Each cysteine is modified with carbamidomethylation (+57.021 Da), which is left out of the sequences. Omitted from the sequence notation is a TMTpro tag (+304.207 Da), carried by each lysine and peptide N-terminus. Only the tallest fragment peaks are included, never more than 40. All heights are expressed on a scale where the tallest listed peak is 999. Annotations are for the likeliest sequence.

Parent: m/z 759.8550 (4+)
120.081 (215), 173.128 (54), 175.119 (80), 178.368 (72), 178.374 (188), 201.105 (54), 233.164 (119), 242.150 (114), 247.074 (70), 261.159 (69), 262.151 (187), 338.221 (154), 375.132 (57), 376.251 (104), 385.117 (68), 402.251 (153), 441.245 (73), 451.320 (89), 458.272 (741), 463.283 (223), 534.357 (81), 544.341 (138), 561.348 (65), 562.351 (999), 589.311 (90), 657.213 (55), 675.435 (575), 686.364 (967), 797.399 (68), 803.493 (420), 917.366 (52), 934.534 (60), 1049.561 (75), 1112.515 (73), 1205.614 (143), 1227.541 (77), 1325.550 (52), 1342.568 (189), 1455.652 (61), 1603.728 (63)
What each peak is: 175.119 y1 +R, 262.151 y2 +S, 458.272 y4 +PV, 589.311 y5 +M, 686.364 y6 +P, 376.251 b1 +A, 463.283 b2 +S, 562.351 b3 +V, 675.435 b4 +L, 803.493 b5 +Q, 934.534 b6 +M, 1049.561 b7 +D, 441.245 y4-NH3, 797.399 y7-NH3, 1112.515 y10-H3PO4, 1227.541 y11-H3PO4, 1342.568 y12-H3PO4, 1455.652 y13-H3PO4, 544.341 b3-H2O, 1205.614 b9-H2O, 534.357 a3, 233.164 int. IF-CO, 242.150 int. LQ, 247.074 int. MD, 261.159 int. IF, 375.132 int. QMD, 120.081 immonium F
Best candidate: ASVLQMDSSIFLDDDS(ph)NQPMPVSR - almost certain, 98%
Modified residues: phosphorylation on S16 | Formula: C119[13C]7H204N31[15N]2O47PS2 | Calculated monoisotopic mass: 3035.3942 Da | Precursor mass error: -1.1 ppm | Matched intensity: 84% | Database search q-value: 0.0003

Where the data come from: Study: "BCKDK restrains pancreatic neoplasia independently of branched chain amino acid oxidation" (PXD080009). Taxon: Mus musculus. Sample conditions: material: pancreas tissue; extract: phosphopeptide enrichment (Fe-NTA). Digest: trypsin. MS instrument: Orbitrap Fusion Lumos | fragmentation: HCD.